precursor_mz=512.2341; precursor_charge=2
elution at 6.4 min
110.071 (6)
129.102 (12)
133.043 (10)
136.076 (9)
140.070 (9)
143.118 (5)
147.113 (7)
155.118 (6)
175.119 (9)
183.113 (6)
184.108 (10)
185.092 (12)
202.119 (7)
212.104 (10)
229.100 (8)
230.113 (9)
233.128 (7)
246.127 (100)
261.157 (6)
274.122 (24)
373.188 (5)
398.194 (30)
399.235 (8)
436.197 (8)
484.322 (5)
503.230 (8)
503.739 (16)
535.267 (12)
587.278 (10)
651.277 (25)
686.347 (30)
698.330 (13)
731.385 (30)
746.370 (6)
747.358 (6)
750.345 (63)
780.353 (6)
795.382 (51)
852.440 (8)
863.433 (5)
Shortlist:
  C[Carbamidomethyl]IVNM[Oxidation]EGGK	high
Mods: carbamidomethylation on C1 and oxidation on M5 | Chemical formula: C40H70N12O15S2 | Theoretical neutral mass: 1022.4525 Da | Explained intensity: 50% | Cleavages seen: 5 of 8 | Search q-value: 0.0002 | Order not shown by the fragments: N4-E6
Labelled peaks: 129.102 y1-H2O, 133.043 a1, 147.113 y1, 246.127 a2, 261.157 y3, 274.122 b2, 373.188 b3, 503.230 precursor-H2O(2+), 587.278 y6-CH4SO, 651.277 y6, 686.347 y7-CH4SO, 750.345 y7, 863.433 y8

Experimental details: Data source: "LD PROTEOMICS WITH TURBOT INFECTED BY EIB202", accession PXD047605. Sample organism: Scophthalmus maximus. The protein sample was treated with trypsin for digestion. Mass spectrometer: Q Exactive HF. Fragmentation method: HCD.